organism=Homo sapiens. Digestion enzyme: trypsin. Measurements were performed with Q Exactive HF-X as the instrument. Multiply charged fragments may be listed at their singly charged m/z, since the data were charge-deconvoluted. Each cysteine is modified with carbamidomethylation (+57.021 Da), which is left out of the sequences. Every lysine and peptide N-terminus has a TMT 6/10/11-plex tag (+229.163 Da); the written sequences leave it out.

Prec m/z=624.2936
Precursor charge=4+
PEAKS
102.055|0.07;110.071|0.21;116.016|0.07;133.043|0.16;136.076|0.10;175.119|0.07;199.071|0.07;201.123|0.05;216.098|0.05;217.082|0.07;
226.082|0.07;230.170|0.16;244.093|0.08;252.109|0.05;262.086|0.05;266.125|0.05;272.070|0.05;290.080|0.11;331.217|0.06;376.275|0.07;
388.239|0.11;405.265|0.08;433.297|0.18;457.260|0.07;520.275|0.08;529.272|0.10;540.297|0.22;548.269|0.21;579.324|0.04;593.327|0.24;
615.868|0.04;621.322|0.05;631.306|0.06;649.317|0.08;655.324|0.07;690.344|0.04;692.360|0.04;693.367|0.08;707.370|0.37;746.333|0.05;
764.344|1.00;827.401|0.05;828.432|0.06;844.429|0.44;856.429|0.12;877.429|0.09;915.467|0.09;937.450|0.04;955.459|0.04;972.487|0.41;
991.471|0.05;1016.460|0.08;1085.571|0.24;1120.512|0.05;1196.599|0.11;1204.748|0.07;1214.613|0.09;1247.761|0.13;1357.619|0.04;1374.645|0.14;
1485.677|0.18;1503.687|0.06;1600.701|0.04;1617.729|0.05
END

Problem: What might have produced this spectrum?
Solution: TGCTDINECEIGAHNCGK
Confidence: 99%

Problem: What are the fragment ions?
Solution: 376.275: y1 +K, 433.297: y2 +G, 593.327: y3 +C, 707.370: y4 +N, 844.429: y5 +H, 915.467: y6 +A, 972.487: y7 +G, 1085.571: y8 +I, 1214.613: y9 +E, 1374.645: y10 +C, 1503.687: y11 +E, 1617.729: y12 +N, 331.217: b1 +T, 388.239: b2 +G, 548.269: b3 +C, 649.317: b4 +T, 764.344: b5 +D, 877.429: b6 +I, 991.471: b7 +N, 1120.512: b8 +E, 690.344: y4-NH3, 827.401: y5-NH3, 955.459: y7-NH3, 1196.599: y9-H2O, 1357.619: y10-NH3, 1485.677: y11-H2O, 1600.701: y12-NH3, 631.306: b4-H2O, 746.333: b5-H2O, 520.275: a3, 621.322: a4, 199.071: TD-H2O internal, 216.098: NE-CO internal, 217.082: TD internal, 226.082: NE-H2O internal, 244.093: NE internal, 252.109: HN internal, 262.086: CT internal, 266.125: GAH internal, 272.070: EC-H2O internal, 290.080: EC internal, 102.055: imm E, 110.071: imm H, 133.043: imm C(cam), 230.170: tag ion

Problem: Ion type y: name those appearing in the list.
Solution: y1, y2, y3, y4, y5, y6, y7, y8, y9, y10, y11 and y12.

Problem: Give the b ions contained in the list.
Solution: b1, b2, b3, b4, b5, b6, b7 and b8.

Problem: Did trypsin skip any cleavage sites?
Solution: The peptide contains none.